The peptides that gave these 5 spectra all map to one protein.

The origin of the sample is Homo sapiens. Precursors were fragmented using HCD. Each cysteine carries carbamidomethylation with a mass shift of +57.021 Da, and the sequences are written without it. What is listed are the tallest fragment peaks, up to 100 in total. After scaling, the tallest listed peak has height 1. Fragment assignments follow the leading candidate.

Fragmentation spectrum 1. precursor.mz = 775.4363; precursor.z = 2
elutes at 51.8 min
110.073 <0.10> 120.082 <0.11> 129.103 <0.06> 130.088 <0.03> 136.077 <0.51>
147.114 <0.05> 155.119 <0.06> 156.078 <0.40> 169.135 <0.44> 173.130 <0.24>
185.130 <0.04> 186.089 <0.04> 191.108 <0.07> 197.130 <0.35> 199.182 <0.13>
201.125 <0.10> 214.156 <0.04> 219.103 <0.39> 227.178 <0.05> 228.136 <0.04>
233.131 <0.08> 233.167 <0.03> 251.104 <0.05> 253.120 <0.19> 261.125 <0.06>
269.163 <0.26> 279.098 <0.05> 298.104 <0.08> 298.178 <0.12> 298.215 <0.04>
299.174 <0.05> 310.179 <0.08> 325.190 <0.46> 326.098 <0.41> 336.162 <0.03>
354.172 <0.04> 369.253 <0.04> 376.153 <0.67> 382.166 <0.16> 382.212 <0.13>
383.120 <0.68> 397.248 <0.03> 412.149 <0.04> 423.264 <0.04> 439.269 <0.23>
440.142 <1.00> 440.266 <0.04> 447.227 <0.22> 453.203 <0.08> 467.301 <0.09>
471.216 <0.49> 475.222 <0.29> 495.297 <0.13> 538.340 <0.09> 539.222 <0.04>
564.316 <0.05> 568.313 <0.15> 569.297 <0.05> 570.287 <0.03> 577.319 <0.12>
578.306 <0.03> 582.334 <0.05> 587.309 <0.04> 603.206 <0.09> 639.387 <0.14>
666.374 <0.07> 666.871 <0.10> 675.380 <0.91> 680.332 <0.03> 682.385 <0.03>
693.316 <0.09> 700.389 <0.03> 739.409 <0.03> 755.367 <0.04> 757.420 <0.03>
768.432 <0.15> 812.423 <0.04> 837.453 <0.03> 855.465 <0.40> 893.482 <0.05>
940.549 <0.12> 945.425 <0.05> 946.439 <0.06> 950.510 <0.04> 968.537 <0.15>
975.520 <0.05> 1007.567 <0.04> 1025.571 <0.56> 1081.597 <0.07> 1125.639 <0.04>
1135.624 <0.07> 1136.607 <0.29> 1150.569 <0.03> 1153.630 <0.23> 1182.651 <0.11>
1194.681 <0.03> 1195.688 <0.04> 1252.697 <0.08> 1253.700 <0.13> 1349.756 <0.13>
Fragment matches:
156.078	y1
269.163	y2
439.269	y4
538.340	y5
639.387	y6
768.432	y7
855.465	y8
1025.571	y10
1153.630	y11
577.319	y11++
1252.697	y12
1349.756	y13
675.380	y13++
201.125	b2
298.178	b3
397.248	b4
582.334	b6
837.453	y8-H2O
1007.567	y10-H2O
1135.624	y11-H2O
1136.607	y11-NH3
568.313	y11-H2O++
666.374	y13-H2O++
666.871	y13-NH3++
564.316	b6-H2O
893.482	b9-H2O
173.130	a2
369.253	a4
299.174	QGL internal
325.190	PVQ internal
382.212	PVQG internal
495.297	PVQGL internal
110.073	imm(H)
ID: SLPVQGLSETVGILH
Probability correct: 0.99

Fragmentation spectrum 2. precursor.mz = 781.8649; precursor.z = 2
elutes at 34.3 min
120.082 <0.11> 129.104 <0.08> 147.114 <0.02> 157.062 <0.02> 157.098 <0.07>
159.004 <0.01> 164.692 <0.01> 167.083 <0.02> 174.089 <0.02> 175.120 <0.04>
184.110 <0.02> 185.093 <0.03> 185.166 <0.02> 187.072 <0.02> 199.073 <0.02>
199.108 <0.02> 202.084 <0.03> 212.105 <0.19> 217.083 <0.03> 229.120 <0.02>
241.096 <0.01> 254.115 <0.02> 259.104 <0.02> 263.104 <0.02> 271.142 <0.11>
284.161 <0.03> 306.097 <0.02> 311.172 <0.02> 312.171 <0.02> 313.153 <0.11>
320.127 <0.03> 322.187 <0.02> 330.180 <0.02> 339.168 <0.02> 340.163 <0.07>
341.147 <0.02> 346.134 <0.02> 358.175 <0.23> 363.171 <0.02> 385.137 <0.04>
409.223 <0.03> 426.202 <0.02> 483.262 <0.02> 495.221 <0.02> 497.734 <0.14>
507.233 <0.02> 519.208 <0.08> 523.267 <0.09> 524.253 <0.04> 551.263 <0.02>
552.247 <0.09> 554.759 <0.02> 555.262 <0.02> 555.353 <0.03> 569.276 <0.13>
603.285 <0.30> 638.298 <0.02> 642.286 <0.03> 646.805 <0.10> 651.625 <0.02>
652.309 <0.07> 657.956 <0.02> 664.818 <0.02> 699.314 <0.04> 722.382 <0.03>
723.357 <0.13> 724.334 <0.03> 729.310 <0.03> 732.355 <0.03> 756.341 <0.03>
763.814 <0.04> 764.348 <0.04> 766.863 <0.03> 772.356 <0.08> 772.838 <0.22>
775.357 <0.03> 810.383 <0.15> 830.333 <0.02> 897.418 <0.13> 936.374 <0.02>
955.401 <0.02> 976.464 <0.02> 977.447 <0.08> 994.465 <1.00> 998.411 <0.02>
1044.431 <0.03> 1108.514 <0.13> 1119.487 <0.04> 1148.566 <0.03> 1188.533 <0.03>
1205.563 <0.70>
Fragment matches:
175.120	y1
322.187	y2
409.223	y3
523.267	y4
652.309	y5
810.383	y7
897.418	y8
994.465	y9
497.734	y9++
1108.514	y10
554.759	y10++
1205.563	y11
603.285	y11++
646.805	y12++
157.098	b2
271.142	b3
358.175	b4
569.276	b6
976.464	y9-H2O
977.447	y9-NH3
1188.533	y11-NH3
254.115	b3-NH3
340.163	b4-H2O
341.147	b4-NH3
551.263	b6-H2O
552.247	b6-NH3
129.104	a2
330.180	a4
167.083	SP-H2O internal
174.089	NS-CO internal
184.110	PN-CO internal
185.093	SP internal
202.084	NS internal
212.105	PN internal
241.096	GNS-H2O internal
259.104	GNS internal
120.082	imm(F)
555.262	y10++ iso1
ID: VGNSPNPSSAENSFR
Probability correct: 0.99

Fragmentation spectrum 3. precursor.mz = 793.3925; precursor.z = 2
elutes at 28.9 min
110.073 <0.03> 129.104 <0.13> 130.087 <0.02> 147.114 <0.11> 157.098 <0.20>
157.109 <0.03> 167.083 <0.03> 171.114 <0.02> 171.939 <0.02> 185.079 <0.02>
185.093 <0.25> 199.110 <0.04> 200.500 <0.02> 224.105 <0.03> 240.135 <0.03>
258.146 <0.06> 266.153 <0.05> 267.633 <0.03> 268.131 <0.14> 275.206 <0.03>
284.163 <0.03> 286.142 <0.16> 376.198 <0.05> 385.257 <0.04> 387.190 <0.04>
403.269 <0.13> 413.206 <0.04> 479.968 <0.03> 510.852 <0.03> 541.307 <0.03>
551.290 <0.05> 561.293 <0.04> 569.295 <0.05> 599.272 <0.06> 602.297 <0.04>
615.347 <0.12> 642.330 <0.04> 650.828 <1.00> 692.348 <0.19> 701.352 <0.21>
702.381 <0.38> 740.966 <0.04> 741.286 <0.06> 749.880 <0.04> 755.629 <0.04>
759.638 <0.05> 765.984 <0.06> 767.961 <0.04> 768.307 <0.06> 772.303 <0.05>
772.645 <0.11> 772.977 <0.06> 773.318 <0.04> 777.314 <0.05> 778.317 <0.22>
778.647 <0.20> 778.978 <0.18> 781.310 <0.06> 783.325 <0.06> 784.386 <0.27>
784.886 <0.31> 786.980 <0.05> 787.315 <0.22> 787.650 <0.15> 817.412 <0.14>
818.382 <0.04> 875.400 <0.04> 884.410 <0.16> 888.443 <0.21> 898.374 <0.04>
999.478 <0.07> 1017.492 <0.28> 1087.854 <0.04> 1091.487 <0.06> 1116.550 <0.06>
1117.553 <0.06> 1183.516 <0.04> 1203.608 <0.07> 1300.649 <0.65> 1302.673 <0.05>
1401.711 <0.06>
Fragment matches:
147.114	y1
275.206	y2
403.269	y3
615.347	y5
702.381	y6
817.412	y7
888.443	y8
1017.492	y9
1116.550	y10
1203.608	y11
602.297	y11++
1300.649	y12
650.828	y12++
1401.711	y13
701.352	y13++
749.880	y14++
185.093	b2
286.142	b3
569.295	b6
884.410	b9
1183.516	b12
129.104	y1-H2O
130.087	y1-NH3
385.257	y3-H2O
999.478	y9-H2O
692.348	y13-H2O++
167.083	b2-H2O
268.131	b3-H2O
551.290	b6-H2O
157.098	a2
258.146	a3
784.386	p-H2O++
784.886	p-NH3++
171.114	PT-CO internal
199.110	PT internal
266.153	PSV-H2O internal
284.163	PSV internal
387.190	SVEA internal
413.206	PSVE internal
599.272	PSVEAD internal
1117.553	y10 iso1
ID: SPTPSVEADSPDQKK
Probability correct: 0.99

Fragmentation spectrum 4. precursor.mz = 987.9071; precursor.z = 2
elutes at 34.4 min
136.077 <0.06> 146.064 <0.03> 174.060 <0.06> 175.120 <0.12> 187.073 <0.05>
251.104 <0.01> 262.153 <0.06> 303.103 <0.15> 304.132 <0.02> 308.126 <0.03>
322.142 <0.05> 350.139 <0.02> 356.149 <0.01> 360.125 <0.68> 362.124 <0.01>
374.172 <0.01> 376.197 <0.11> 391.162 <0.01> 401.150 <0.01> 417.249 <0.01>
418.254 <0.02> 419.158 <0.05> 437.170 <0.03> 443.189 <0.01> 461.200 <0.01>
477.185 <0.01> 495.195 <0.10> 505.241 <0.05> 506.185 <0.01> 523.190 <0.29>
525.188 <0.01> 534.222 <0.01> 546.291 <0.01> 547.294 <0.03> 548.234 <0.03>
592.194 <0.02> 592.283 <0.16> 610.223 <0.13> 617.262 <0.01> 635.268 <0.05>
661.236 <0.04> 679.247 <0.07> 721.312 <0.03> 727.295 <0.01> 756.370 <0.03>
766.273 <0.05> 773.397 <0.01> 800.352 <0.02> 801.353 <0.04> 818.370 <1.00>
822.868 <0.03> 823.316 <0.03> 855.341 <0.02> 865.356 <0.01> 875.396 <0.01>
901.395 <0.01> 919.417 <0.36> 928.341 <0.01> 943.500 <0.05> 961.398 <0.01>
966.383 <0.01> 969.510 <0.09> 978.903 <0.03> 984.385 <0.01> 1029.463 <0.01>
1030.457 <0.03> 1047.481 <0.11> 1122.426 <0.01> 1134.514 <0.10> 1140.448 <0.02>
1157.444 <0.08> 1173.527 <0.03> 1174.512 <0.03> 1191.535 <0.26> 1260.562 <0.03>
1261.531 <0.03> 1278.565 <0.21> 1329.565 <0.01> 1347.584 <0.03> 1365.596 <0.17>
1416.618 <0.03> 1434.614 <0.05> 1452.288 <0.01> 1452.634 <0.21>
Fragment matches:
175.120	y1
262.153	y2
376.197	y3
505.241	y4
721.312	y6
818.370	y7
919.417	y8
1047.481	y9
1134.514	y10
1191.535	y11
1278.565	y12
1365.596	y13
1452.634	y14
174.060	b1
303.103	b2
360.125	b3
523.190	b4
610.223	b5
928.341	b9
1157.444	b11
800.352	y7-H2O
801.353	y7-NH3
1029.463	y9-H2O
1030.457	y9-NH3
1173.527	y11-H2O
1174.512	y11-NH3
1260.562	y12-H2O
1261.531	y12-NH3
1347.584	y13-H2O
1434.614	y14-H2O
679.247	b6-H2O
766.273	b7-H2O
146.064	a1
495.195	a4
978.903	p-H2O++
187.073	EG internal
251.104	YS internal
308.126	GYS internal
350.139	EGY internal
374.172	GSQT internal
437.170	EGYS internal
136.077	imm(Y)
ID: (ac)-MEGYSSSGSQTPESENSR
Probability correct: 0.99

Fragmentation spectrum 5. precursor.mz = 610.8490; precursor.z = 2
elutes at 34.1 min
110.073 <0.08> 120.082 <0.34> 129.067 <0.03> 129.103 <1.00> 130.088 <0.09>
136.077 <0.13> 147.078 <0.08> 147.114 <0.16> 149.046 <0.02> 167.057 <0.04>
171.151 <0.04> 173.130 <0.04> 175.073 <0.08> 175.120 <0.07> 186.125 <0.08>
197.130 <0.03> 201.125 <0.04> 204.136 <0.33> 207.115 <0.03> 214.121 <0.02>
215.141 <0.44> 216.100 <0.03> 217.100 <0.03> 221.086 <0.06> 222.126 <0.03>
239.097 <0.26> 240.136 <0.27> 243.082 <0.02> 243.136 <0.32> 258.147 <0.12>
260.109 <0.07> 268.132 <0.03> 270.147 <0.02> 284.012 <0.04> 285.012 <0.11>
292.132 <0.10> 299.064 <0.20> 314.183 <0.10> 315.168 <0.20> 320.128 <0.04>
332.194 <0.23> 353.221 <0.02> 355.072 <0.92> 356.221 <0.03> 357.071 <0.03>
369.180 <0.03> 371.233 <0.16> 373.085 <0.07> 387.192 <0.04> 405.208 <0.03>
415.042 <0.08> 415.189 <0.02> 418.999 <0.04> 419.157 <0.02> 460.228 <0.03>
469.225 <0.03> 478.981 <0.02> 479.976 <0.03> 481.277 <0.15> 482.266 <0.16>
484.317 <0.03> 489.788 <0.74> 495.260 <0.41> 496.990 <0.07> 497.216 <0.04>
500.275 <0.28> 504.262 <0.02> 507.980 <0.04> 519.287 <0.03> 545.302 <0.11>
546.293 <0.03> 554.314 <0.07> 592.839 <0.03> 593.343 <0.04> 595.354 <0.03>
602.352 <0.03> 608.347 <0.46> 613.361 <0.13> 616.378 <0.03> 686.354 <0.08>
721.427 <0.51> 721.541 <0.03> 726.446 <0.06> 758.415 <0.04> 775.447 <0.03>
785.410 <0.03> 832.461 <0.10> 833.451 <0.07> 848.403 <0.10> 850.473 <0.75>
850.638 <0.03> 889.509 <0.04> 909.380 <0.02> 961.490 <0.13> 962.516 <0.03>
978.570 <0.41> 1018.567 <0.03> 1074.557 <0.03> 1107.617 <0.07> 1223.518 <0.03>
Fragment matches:
147.114	y1
204.136	y2
332.194	y3
495.260	y4
608.347	y5
721.427	y6
850.473	y7
978.570	y8
489.788	y8++
1107.617	y9
554.314	y9++
243.136	b2
371.233	b3
500.275	b4
613.361	b5
726.446	b6
889.509	b7
129.103	y1-H2O
130.088	y1-NH3
186.125	y2-H2O
314.183	y3-H2O
315.168	y3-NH3
832.461	y7-H2O
833.451	y7-NH3
481.277	y8-NH3++
545.302	y9-H2O++
353.221	b3-H2O
482.266	b4-H2O
595.354	b5-H2O
215.141	a2
258.147	Q(deam)K internal
292.132	YQ internal
356.221	EIL internal
369.180	Q(deam)KE-H2O internal
387.192	Q(deam)KE internal
484.317	KEIL internal
519.287	EILY internal
136.077	imm(Y)
ID: LQ(deam)KEILYQGK
Probability correct: 0.99

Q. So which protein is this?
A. GRAM domain-containing protein 2B (GRAMD2B, Q96HH9).

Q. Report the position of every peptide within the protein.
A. SPTPSVEADSPDQKK (49-63), LQKEILYQGK (133-142), VGNSPNPSSAENSFR (222-236), MEGYSSSGSQTPESENSR (265-282), SLPVQGLSETVGILH (319-333).

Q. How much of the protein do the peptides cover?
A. 73 of the 432 residues, or 17%.